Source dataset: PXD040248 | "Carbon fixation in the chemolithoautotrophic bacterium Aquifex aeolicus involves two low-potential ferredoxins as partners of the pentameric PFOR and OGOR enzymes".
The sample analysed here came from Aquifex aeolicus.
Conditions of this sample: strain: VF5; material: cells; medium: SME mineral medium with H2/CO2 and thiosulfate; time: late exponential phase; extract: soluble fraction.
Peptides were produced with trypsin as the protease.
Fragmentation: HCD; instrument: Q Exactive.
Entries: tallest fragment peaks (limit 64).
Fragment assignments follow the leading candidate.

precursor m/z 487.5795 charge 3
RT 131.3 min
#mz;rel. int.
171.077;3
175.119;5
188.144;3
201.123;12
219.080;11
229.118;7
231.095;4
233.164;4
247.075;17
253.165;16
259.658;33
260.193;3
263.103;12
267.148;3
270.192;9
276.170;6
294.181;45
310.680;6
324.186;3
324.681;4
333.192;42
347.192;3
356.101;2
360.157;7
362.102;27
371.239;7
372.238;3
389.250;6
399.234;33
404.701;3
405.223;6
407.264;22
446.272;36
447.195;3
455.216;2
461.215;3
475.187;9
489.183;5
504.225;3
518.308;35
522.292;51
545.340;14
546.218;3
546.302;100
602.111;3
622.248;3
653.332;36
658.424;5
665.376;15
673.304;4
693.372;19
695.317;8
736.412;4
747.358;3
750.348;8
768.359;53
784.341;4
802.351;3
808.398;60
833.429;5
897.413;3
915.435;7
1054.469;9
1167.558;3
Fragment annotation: y2 at 294.18 | y3 at 407.26 | y4 at 522.29 | y5 at 653.33 | y6 at 768.36 | y7 at 915.44 | b2 at 270.19 | b3 at 399.23 | b4 at 546.30 | b5 at 693.37 | b5²⁺ at 347.19 | b6 at 808.40 | b6²⁺ at 404.70 | b8 at 1054.47 | b9 at 1167.56 | y2-H2O at 276.17 | y6-H2O at 750.35 | y7-H2O at 897.41 | b2-NH3 at 253.17 | b7-H2O²⁺ at 461.22 | a3 at 371.24 | a4 at 518.31 | a5 at 665.38 | internal DL-CO at 201.12 | internal DM-CO at 219.08 | internal DL at 229.12 | internal DM at 247.08 | internal FD at 263.10 | internal MDL at 360.16 | internal DMD at 362.10 | internal DMDL at 475.19
Putative peptide: IREFFDMDLFK (almost certain)
Modifications: none
Chemical formula: C69H101N15O18S
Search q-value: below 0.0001
Order not shown by the fragments: I1-R2, F10-K11
Probable second peptide in the scan: TEEEIAELVGLTR/3 at m/z 487.26, with y1 at 175.12 | b2 at 231.10 | y3 at 389.25 | y4 at 446.27 | b4 at 489.18 | y5 at 545.34 | y6 at 658.42 | b6 at 673.30 | b7 at 802.35